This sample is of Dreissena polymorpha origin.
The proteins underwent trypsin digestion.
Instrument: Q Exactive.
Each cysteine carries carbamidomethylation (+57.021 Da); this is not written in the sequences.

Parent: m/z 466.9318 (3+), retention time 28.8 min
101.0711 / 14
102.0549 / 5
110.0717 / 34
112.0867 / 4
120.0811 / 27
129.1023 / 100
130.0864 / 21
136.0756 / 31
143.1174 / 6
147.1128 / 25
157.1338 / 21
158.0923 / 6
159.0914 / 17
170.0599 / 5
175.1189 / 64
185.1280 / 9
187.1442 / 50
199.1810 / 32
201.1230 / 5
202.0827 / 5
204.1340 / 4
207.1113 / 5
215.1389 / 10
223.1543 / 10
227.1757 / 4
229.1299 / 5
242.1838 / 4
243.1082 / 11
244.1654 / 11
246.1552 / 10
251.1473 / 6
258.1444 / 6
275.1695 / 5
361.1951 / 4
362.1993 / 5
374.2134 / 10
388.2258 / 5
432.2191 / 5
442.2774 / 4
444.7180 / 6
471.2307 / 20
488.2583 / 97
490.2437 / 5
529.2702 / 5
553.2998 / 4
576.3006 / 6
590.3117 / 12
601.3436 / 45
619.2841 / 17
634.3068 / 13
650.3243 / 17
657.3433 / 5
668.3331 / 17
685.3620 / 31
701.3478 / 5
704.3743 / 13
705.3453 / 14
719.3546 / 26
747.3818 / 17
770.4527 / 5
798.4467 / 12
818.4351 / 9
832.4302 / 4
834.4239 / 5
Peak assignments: [(101.07, "immonium Q"), (112.09, "immonium R-NH3"), (158.09, "y1-NH3"), (175.12, "y1"), (229.13, "y2-NH3"), (242.18, "b2"), (246.16, "y2"), (374.21, "y3"), (471.23, "y4-NH3"), (488.26, "y4"), (553.30, "b5-H2O"), (601.34, "y5"), (668.33, "b6-NH3"), (685.36, "b6"), (770.45, "a7"), (798.45, "b7")]
Top candidate: KIQNSNLLNQAR
Confidence in the match: high, 99%
Mods: none
Chemical formula: C58H103N21O19
Precursor mass error: -0.2 ppm
Intensity explained: 34%
Cleavages seen: 7 of 11
Organism: Dreissena polymorpha
Precursor neutral mass: 1397.774 Da
Order not shown by the fragments: K1-I2, Q3-N6